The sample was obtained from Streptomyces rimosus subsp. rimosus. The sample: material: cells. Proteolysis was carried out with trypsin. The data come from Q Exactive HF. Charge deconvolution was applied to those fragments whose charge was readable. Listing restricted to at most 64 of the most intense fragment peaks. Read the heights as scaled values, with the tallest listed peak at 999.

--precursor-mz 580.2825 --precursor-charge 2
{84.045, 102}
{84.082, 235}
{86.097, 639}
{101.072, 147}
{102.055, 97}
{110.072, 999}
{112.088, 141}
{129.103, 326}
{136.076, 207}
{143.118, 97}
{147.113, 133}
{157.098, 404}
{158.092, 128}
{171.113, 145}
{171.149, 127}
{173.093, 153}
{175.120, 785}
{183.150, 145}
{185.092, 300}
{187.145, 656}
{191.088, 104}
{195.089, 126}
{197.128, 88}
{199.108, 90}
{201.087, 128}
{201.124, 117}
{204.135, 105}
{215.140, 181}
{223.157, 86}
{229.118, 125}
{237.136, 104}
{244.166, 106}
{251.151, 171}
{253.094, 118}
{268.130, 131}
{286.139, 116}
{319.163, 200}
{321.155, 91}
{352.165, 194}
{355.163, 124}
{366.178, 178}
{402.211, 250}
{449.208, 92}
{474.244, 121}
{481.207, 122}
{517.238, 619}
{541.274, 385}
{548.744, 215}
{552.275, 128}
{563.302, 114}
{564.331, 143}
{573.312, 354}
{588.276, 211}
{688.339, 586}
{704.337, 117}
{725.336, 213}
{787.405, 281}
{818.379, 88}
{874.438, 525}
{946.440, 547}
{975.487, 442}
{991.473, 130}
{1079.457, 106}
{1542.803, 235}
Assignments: 175.120 [y1+ +R]; 474.244 [y4+ +NGQ]; 573.312 [y5+ +V]; 688.339 [y6+ +D]; 787.405 [y7+ +V]; 874.438 [y8+ +S]; 975.487 [y9+ +T]; 185.092 [b2+ +SP]; 286.139 [b3+ +T]; 158.092 [y1-NH3+]; 268.130 [b3-H2O+]; 355.163 [b4-H2O+]; 157.098 [a2+]; 84.045 [imm Q-NH3]; 101.072 [imm Q]; 112.088 [imm R-NH3]
Sequence: SPTSVDVNGQR
Reliability: 90%
Modified residues: none
Chemical formula: C46H78N16O19
Error: -10.7 ppm
Matched intensity: 32%
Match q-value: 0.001
Protein match: Dihydrolipoyl dehydrogenase (pdhD, A0ABY3Z8M6)
Peptide ends: one end was not made by the enzyme